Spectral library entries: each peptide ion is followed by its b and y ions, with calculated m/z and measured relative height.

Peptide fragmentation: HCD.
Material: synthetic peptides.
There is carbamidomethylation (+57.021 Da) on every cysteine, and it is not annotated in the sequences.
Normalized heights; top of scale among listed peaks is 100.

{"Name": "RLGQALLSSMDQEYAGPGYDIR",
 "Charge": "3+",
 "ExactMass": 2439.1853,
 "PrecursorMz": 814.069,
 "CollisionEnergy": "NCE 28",
 "data": [[175.119,7,"y1"],[270.192,1,"b2"],[288.203,32,"y2"],[320.200,2,"b6 2+"],[360.687,14,"y6 2+"],[376.742,4,"b7 2+"],[389.198,6,"y7 2+"],[403.230,8,"y3"],[420.259,1,"b8 2+"],[455.272,6,"b4"],[506.248,3,"y9 2+"],[526.310,10,"b5"],[566.293,3,"y4"],[586.808,6,"b11 2+"],[623.315,7,"y5"],[639.394,24,"b6"],[650.838,6,"b12 2+"],[715.359,25,"b13 2+"],[720.367,45,"y6"],[752.478,34,"b7"],[777.389,100,"y7"],[796.891,4,"b14 2+"],[832.409,3,"b15 2+"],[839.510,17,"b8"],[848.426,67,"y8"],[926.542,14,"b9"],[1011.489,41,"y9"],[1057.582,16,"b10"],[1140.532,14,"y10"],[1142.549,2,"y21 2+"],[1172.609,18,"b11"],[1268.591,3,"y11"],[1300.668,7,"b12"],[1383.618,6,"y12"],[1429.710,17,"b13"],[1592.774,2,"b14"],[1663.811,2,"b15"],[1688.722,2,"y15"],[1720.832,4,"b16"]]}

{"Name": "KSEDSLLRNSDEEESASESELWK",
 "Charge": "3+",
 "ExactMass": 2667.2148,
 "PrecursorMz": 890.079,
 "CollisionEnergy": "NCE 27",
 "data": [[147.113,30,"y1"],[333.192,41,"y2"],[446.276,23,"y3"],[460.204,31,"b4"],[565.794,16,"b10 2+"],[623.307,69,"b11 2+"],[662.351,15,"y5"],[687.828,27,"b12 2+"],[752.350,40,"b13 2+"],[816.871,51,"b14 2+"],[860.387,28,"b15 2+"],[878.425,55,"y7"],[895.906,59,"b16 2+"],[949.463,23,"y8"],[1003.943,19,"b18 2+"],[1004.958,25,"y17 2+"],[1036.495,37,"y9"],[1105.016,43,"y19 2+"],[1111.980,54,"b20 2+"],[1162.530,31,"y20 2+"],[1165.537,27,"y10"],[1227.051,27,"y21 2+"],[1261.562,33,"b22 2+"],[1270.567,100,"y22 2+"],[1423.622,18,"y12"]]}

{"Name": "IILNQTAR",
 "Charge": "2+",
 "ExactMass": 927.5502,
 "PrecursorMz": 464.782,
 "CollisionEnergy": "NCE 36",
 "data": [[175.119,15,"y1"],[227.175,19,"b2"],[246.156,4,"y2"],[347.204,6,"y3"],[475.262,10,"y4"],[589.305,37,"y5"],[702.389,100,"y6"],[815.473,18,"y7"]]}

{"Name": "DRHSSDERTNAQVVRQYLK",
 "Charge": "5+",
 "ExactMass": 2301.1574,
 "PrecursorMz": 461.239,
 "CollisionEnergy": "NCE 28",
 "data": [[147.113,65,"y1"],[205.101,41,"b3 2+"],[248.617,20,"b4 2+"],[260.197,13,"y2"],[272.135,12,"b2"],[292.133,11,"b5 2+"],[349.646,57,"b6 2+"],[400.178,4,"b10 3+"],[403.748,6,"y6 2+"],[409.194,45,"b3"],[423.857,7,"b11 3+"],[440.586,6,"y11 3+"],[453.282,16,"y7 2+"],[466.543,23,"b12 3+"],[492.620,10,"y12 3+"],[517.311,8,"y8 2+"],[535.634,100,"y13 3+"],[573.976,44,"y14 3+"],[602.987,56,"y15 3+"],[627.309,65,"b16 3+"],[631.997,39,"y16 3+"],[635.282,15,"b11 2+"],[660.375,16,"y11 2+"],[681.663,81,"b17 3+"],[698.285,6,"b6"],[699.311,17,"b12 2+"]]}

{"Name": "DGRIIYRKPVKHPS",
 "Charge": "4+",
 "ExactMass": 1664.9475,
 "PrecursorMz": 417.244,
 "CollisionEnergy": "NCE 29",
 "data": [[106.050,9,"y1"],[203.103,100,"y2"],[329.157,6,"b3"],[332.692,3,"y6 2+"],[340.162,2,"y3"],[437.748,2,"b7 2+"],[442.241,9,"b4"],[442.938,8,"b11 3+"],[468.257,4,"y4"],[488.625,69,"b12 3+"],[501.796,10,"b8 2+"],[517.647,6,"y13 3+"],[556.322,9,"y9 2+"],[599.856,5,"b10 2+"],[612.864,3,"y10 2+"],[663.904,35,"b11 2+"],[732.433,3,"b12 2+"]]}

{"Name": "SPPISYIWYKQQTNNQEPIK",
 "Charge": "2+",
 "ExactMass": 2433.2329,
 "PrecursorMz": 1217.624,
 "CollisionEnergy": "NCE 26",
 "data": [[185.092,23,"b2"],[282.145,10,"b3"],[357.250,100,"y3"],[395.229,21,"b4"],[482.261,22,"b5"],[486.292,16,"y4"],[645.324,35,"b6"],[728.394,13,"y6"],[758.408,82,"b7"],[842.437,19,"y7"],[943.484,29,"y8"],[944.488,49,"b8"],[976.997,16,"y15 2+"],[1020.513,37,"y16 2+"],[1039.503,18,"b17 2+"],[1071.543,30,"y9"],[1107.551,39,"b9"],[1125.581,65,"y18 2+"],[1144.571,34,"b19 2+"],[1174.108,33,"y19 2+"],[1199.601,69,"y10"],[1235.646,18,"b10"],[1327.696,44,"y11"],[1363.704,16,"b11"],[1490.760,43,"y12"],[1491.763,30,"b12"],[1676.839,53,"y13"]]}

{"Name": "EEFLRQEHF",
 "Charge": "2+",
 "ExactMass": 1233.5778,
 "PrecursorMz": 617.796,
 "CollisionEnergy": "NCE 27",
 "data": [[166.086,8,"y1"],[259.092,14,"b2"],[303.145,24,"y2"],[406.161,8,"b3"],[415.219,3,"y6 2+"],[432.188,6,"y3"],[488.754,28,"y7 2+"],[535.257,100,"b8 2+"],[553.275,12,"y8 2+"],[675.346,7,"b5"],[716.347,12,"y5"],[803.405,8,"b6"],[829.432,8,"y6"],[932.447,58,"b7"],[976.500,17,"y7"],[1069.506,9,"b8"]]}

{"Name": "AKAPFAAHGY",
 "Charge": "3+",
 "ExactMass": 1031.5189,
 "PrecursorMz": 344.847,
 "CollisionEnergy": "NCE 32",
 "data": [[182.081,8,"y1"],[200.139,45,"b2"],[239.103,5,"y2"],[271.176,37,"b3"],[368.229,25,"b4"],[376.162,100,"y3"],[381.682,4,"y7 2+"],[447.199,31,"y4"],[515.298,7,"b5"],[518.236,37,"y5"],[665.304,7,"y6"],[762.357,3,"y7"]]}

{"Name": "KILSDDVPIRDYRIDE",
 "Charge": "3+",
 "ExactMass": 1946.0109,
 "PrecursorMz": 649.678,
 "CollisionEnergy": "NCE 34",
 "data": [[148.060,3,"y1"],[242.186,9,"b2"],[263.087,4,"y2"],[355.270,4,"b3"],[376.171,1,"y3"],[442.302,1,"b4"],[483.736,1,"y7 2+"],[532.273,1,"y4"],[557.329,1,"b5"],[588.804,12,"y9 2+"],[626.848,1,"b11 2+"],[638.338,83,"y10 2+"],[672.356,4,"b6"],[695.336,42,"y5"],[695.852,25,"y11 2+"],[708.380,1,"b12 2+"],[753.365,7,"y12 2+"],[796.881,34,"y13 2+"],[810.363,3,"y6"],[853.423,100,"y14 2+"],[909.965,39,"y15 2+"],[1176.601,1,"y9"]]}